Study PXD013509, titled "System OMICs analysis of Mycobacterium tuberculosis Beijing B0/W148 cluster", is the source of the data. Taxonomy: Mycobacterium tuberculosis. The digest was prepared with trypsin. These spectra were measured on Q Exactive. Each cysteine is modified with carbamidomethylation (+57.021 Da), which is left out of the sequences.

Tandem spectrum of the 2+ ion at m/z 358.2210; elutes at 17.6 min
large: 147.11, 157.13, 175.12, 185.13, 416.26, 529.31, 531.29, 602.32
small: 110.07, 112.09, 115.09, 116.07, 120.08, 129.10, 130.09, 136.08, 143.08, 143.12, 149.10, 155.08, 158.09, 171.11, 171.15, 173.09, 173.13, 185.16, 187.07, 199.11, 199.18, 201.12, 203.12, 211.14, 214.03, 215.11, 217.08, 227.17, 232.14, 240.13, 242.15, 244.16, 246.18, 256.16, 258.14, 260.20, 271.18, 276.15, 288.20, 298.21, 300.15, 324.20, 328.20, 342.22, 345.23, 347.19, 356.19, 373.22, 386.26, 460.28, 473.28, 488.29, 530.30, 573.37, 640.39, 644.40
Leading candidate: AALLAEK (confident, 99%)
Chemical formula: C32H58N8O10
Theoretical neutral mass: 714.4276 Da
Cleavages seen: 6 of 6
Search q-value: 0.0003
Protein match: Aminomethyltransferase (gcvT, P9WN51)
Position in protein: 272-278
Precursor neutral mass: 714.427 Da
Order not shown by the fragments: none
Peak assignments: a2 at 115.09, y1-18 at 129.10, y1-17 at 130.09, b2 at 143.08, y1 at 147.11, b3 at 256.16, y2-18 at 258.14, y2 at 276.15, y3 at 347.19, y4 at 460.28, y5 at 573.37, y6 at 644.40